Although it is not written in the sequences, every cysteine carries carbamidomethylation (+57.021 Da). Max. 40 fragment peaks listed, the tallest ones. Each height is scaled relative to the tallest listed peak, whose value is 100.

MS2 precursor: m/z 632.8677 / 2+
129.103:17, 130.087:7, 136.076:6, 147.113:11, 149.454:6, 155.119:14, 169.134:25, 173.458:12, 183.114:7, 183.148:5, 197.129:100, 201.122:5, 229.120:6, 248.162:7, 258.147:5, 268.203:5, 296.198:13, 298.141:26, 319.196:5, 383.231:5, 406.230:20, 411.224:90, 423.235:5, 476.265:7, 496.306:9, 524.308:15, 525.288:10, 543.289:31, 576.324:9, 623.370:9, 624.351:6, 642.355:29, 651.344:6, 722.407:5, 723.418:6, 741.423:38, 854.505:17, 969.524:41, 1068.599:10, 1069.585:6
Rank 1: [Delta:H(2)C(2)]-LGVDIVVHSATK
Posterior probability: 0.85
Alternative assignments: another sequence or form, probability 0.15
Error: +1.7 ppm; Bonds covered: 10 of 11; Protein: L-methionine gamma-lyase (FN1419, Q8RDT4); Species: Fusobacterium nucleatum; Order not shown by the fragments: L1-G2
Peak identities:
129.103:17 <y1-H2O>, 130.087:7 <y1-NH3>, 136.076:6 <n/a>, 147.113:11 <y1>, 149.454:6 <n/a>, 155.119:14 <n/a>, 169.134:25 <a2>, 173.458:12 <n/a>, 183.114:7 <n/a>, 183.148:5 <n/a>, 197.129:100 <b2>, 201.122:5 <internal-DI-CO>, 229.120:6 <internal-DI>, 248.162:7 <y2>, 258.147:5 <n/a>, 268.203:5 <a3>, 296.198:13 <b3>, 298.141:26 <n/a>, 319.196:5 <y3>, 383.231:5 <a4>, 406.230:20 <y4>, 411.224:90 <b4>, 423.235:5 <internal-VVHS>, 476.265:7 <y9-H2O^2>, 496.306:9 <n/a>, 524.308:15 <b5>, 525.288:10 <y5-H2O>, 543.289:31 <y5>, 576.324:9 <n/a>, 623.370:9 <b6>, 624.351:6 <precursor-NH3^2>, 642.355:29 <y6>, 651.344:6 <n/a>, 722.407:5 <n/a>, 723.418:6 <y7-H2O>, 741.423:38 <y7>, 854.505:17 <y8>, 969.524:41 <y9>, 1068.599:10 <y10>, 1069.585:6 <n/a>

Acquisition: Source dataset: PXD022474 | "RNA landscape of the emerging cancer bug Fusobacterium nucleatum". Sample from Fusobacterium nucleatum subsp. nucleatum ATCC 23726. The study maps the RNA landscape of Fusobacterium nucleatum and tests the regulatory sRNA FoxI by proteomics. Total protein or outer membrane fractions were analysed from bacteria carrying an empty vector, a FoxI overexpression plasmid, or a plasmid expressing the mutant FoxI-3C, with a gel region of interest analysed. Sample conditions: strain: ATCC 23726. Peptides were generated by digestion with trypsin. Measured on Orbitrap Fusion (HCD).